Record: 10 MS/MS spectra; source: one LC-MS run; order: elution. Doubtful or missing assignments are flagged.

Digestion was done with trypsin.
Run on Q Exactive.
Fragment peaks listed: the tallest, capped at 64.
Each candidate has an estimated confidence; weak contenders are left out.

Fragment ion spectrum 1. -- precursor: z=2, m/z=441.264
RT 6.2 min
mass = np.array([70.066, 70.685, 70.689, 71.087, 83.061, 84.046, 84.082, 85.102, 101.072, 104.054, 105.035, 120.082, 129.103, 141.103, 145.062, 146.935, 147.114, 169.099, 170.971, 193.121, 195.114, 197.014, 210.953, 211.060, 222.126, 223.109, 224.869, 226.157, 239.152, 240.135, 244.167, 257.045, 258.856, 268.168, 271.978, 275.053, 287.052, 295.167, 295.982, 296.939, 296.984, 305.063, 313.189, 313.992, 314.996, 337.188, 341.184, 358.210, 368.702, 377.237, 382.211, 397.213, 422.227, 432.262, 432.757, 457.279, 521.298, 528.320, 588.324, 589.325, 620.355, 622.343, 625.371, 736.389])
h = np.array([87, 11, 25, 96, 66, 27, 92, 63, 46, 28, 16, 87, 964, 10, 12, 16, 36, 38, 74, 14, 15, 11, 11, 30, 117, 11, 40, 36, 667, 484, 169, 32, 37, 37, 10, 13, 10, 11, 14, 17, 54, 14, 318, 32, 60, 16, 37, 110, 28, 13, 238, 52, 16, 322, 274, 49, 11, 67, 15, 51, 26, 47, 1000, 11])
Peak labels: y1 +K (147.114), y2 +P (244.167), y3 +N (358.210), y4 +V (457.279), y5 +A (528.320), y6 +P (625.371), y6^2 (313.189), y7^2 +K (377.237), y1-H2O (129.103), y2-H2O (226.157), y3-NH3 (341.184), b2-H2O (239.152), b2-NH3 (240.135), b3-NH3 (337.188), b6-H2O (620.355), a1 (101.072), precursor-H2O^2 (432.262), precursor-NH3^2 (432.757), int(PA-CO) (141.103), int(PA) (169.099), int(PAV) (268.168), int(PAVN) (382.211), imm. P (70.066), imm. Q-NH3 (84.046), imm. K-NH3 (84.082)
Proposed peptide: QKPAVNPK
ID confidence: 99%
Other contenders: n/a
Order not fixed by the main ion series: none

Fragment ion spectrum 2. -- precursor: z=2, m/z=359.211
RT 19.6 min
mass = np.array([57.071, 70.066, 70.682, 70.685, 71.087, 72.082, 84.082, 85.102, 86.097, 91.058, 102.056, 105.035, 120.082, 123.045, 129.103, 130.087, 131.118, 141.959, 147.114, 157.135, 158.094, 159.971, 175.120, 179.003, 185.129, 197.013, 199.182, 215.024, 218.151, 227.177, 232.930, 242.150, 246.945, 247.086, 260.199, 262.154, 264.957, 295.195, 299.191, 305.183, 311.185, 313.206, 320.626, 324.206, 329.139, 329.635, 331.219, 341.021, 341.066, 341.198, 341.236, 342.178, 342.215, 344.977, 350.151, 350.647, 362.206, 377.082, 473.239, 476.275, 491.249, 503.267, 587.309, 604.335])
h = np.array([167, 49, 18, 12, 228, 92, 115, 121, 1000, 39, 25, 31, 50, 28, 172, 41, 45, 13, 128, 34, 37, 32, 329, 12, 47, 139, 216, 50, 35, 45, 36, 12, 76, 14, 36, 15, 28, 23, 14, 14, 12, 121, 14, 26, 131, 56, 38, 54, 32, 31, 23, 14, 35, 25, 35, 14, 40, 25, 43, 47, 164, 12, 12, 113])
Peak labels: y1 +K (147.114), y2 +A (218.151), y3 +S (305.183), y4 +G (362.206), y5 +E (491.249), y6 +L (604.335), b2 +LL (227.177), y1-H2O (129.103), y1-NH3 (130.087), y5-H2O (473.239), y6-NH3 (587.309), a2 (199.182), imm. K-NH3 (84.082), imm. L/I (86.097), imm. E (102.056)
Proposed peptide: LLEGSAK
ID confidence: 90%
Other contenders: n/a
Order not fixed by the main ion series: none

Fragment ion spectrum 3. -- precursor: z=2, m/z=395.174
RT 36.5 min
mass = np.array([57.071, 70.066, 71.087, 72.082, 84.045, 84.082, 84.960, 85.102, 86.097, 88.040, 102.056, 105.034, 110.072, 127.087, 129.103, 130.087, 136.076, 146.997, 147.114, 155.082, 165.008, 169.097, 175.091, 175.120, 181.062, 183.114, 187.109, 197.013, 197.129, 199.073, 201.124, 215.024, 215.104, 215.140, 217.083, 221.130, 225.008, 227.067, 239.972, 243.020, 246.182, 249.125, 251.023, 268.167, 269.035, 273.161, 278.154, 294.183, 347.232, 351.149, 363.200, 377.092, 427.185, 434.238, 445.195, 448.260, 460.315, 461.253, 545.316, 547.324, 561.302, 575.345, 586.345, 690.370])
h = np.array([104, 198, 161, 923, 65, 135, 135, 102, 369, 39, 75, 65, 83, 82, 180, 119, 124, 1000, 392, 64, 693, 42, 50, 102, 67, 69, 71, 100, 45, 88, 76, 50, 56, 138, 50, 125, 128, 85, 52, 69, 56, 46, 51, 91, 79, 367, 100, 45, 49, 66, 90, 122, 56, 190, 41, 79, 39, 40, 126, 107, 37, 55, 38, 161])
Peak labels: none
Proposed peptide: no confident match

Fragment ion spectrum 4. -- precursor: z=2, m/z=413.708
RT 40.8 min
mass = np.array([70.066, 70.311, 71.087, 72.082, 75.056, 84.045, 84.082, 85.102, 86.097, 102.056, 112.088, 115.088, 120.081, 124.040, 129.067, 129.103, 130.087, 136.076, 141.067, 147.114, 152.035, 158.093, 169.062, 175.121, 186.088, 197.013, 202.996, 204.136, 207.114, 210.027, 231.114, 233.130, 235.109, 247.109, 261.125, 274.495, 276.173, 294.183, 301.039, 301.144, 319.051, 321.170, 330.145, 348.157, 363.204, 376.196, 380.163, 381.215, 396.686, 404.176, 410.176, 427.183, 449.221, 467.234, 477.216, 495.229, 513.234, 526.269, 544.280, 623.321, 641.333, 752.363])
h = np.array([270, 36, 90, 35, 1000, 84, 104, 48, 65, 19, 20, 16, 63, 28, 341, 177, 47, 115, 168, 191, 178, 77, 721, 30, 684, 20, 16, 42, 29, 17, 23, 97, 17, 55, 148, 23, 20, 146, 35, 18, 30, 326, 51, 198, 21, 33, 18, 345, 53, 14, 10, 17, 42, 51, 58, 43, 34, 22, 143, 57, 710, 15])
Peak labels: y1 +K (147.114), y2 +F (294.183), y3 +S (381.215), y4 +Y (544.280), y5 +P (641.333), y5^2 (321.170), b2 +GQ (186.088), y1-H2O (129.103), y1-NH3 (130.087), y2-H2O (276.173), y3-H2O (363.204), y4-H2O (526.269), y5-H2O (623.321), y6-NH3 (752.363), y6-H2O^2 (376.196), b2-NH3 (169.062), a2 (158.093), int(SF-CO) (207.114), int(PY-CO) (233.130), int(SF) (235.109), int(PY) (261.125), int(PYS-H2O) (330.145), int(PYS) (348.157), int(PYSF) (495.229), imm. P (70.066), imm. Q-NH3 (84.045), imm. K-NH3 (84.082), imm. F (120.081), imm. Y (136.076)
Proposed peptide: GQPYSFK
ID confidence: 95%
Other contenders: n/a
Order not fixed by the main ion series: G1-Q2

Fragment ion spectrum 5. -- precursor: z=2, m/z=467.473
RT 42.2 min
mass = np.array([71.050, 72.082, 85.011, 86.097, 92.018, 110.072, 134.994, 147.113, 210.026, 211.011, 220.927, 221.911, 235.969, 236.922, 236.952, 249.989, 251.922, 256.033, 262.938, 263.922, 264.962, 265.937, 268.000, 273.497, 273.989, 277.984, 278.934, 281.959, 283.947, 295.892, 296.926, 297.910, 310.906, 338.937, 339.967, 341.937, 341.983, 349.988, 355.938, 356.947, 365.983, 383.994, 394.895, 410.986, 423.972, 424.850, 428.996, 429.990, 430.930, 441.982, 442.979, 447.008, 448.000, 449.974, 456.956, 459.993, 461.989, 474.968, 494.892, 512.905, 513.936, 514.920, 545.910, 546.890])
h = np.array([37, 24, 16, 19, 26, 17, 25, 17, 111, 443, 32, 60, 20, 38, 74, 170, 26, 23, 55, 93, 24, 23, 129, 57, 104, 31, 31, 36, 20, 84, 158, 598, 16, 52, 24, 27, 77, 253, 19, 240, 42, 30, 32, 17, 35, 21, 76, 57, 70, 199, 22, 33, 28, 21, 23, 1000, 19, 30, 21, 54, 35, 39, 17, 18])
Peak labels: none
Proposed peptide: unidentified

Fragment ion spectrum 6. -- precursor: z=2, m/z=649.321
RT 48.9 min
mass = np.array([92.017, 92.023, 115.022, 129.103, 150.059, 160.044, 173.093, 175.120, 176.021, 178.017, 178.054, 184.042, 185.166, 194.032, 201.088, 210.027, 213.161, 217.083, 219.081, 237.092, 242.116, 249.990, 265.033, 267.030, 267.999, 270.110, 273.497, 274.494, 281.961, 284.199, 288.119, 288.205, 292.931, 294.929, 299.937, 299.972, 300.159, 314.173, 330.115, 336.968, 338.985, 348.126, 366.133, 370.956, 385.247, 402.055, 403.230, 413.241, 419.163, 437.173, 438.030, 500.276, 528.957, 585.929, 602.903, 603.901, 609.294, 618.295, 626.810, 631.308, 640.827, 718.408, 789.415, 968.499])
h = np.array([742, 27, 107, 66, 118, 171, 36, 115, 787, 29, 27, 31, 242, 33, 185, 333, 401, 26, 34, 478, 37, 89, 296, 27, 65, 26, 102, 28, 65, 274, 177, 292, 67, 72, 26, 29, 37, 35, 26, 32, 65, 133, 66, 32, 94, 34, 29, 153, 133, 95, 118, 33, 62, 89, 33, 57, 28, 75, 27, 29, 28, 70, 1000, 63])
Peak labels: none
Proposed peptide: unassigned

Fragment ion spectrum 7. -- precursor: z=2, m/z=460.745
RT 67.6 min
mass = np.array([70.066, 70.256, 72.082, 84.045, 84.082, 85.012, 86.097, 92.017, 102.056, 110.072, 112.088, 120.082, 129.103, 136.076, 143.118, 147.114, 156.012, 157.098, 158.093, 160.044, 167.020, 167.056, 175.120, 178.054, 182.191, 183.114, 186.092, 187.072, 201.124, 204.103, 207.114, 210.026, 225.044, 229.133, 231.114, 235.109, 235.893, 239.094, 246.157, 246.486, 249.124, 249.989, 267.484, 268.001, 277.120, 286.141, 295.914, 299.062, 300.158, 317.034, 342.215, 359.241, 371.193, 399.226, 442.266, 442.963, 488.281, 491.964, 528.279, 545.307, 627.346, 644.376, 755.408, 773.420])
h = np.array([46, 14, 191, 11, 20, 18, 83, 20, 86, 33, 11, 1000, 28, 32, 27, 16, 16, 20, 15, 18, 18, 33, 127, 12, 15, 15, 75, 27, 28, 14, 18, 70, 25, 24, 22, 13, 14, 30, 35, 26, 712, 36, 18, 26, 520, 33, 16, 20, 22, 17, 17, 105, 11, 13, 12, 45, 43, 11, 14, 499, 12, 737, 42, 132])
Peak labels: y1 +R (175.120), y2 +A (246.157), y3 +L (359.241), y4 +E (488.281), y5 +G (545.307), y7 +DL (773.420), y1-NH3 (158.093), y2-NH3 (229.133), y3-NH3 (342.215), y5-NH3 (528.279), y7-H2O (755.408), a2 (235.109), int(DLG) (286.141), int(LGE) (300.158), int(GELA) (371.193), imm. E-H2O (84.045), imm. L/I (86.097), imm. E (102.056), imm. R-NH3 (112.088), imm. F (120.082)
Proposed peptide: FDLGELAR
ID confidence: 95%
Other contenders: n/a
Order not fixed by the main ion series: D2-L3

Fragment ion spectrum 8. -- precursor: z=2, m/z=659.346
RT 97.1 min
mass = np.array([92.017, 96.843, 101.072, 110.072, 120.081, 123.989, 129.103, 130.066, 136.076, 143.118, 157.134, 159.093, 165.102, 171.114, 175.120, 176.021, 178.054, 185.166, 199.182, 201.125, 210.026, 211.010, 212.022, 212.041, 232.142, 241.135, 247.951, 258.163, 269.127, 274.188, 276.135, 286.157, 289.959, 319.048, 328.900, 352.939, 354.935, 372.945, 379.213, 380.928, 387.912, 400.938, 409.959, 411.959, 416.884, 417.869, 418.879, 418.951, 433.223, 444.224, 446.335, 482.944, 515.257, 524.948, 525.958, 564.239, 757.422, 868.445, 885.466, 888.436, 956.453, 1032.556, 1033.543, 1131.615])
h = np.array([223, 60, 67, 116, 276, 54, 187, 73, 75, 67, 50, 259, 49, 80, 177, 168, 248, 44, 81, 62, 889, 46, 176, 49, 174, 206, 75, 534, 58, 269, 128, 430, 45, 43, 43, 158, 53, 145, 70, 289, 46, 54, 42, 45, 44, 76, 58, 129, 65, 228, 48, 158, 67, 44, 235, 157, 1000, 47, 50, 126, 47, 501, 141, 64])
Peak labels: none
Proposed peptide: no peptide assigned

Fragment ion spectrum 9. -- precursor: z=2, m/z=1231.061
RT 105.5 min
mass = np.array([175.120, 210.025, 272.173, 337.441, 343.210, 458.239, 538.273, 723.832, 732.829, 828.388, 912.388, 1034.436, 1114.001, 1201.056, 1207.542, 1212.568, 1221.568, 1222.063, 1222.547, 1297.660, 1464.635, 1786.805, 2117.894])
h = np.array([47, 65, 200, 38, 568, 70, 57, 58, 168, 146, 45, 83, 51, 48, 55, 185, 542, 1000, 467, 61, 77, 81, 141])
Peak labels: none
Proposed peptide: no confident match

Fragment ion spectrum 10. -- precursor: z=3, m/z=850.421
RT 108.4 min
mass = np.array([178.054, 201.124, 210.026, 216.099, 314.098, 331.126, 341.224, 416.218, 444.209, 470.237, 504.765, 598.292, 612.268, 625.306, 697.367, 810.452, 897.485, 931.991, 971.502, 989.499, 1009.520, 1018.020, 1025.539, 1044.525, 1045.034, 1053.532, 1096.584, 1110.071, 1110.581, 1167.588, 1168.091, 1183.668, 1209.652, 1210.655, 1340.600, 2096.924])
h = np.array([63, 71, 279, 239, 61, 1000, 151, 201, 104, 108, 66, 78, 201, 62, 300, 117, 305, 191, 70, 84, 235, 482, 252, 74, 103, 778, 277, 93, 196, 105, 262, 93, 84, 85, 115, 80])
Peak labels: none
Proposed peptide: no confident match